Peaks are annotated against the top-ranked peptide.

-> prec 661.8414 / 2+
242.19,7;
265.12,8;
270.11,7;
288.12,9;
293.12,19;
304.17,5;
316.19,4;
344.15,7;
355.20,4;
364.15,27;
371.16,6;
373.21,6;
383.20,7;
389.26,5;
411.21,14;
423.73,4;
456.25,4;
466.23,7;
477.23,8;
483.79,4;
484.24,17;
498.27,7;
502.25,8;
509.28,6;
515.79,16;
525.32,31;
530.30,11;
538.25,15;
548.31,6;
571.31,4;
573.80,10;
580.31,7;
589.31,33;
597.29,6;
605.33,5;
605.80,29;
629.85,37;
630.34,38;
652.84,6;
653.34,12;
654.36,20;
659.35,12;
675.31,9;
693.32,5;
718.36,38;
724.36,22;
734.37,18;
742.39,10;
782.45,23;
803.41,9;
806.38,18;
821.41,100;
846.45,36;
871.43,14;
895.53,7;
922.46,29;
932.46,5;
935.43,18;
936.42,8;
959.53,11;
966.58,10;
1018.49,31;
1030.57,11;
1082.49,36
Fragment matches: a2 265.12; b2 293.12; b3 364.15; y7^2 423.73; b4 477.23; y9-CH4SO^2 483.79; y9^2 515.79; y5-CH4SO 525.32; y10-CH4SO^2 548.31; y10-H2O^2 571.31; y10^2 580.31; y5 589.31; b5 605.33; prec-CH4SO^2 629.85; prec-CH4SO^2 13C 630.34; prec-H2O^2 652.84; prec-NH3^2 653.34; y6-CH4SO 654.36; y6 718.36; b6 734.37; y7-CH4SO 782.45; y7 846.45; y8-CH4SO 895.53; y8 959.53; y9-CH4SO 966.58; y9 1030.57
Call: YEALKEPM(+15.99)VAR
Match probability: 70%
Could also be: n/a
Precursor neutral mass: 1321.668 Da

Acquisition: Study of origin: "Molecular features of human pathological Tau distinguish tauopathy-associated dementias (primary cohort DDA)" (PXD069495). Sample source (organism): Homo sapiens. Experimental condition: material: cerebral cortex; clinical group: chronic traumatic encephalopathy; extract: sarkosyl-insoluble fraction. Peptides were generated by digestion with trypsin. Which instrument? timsTOF Pro.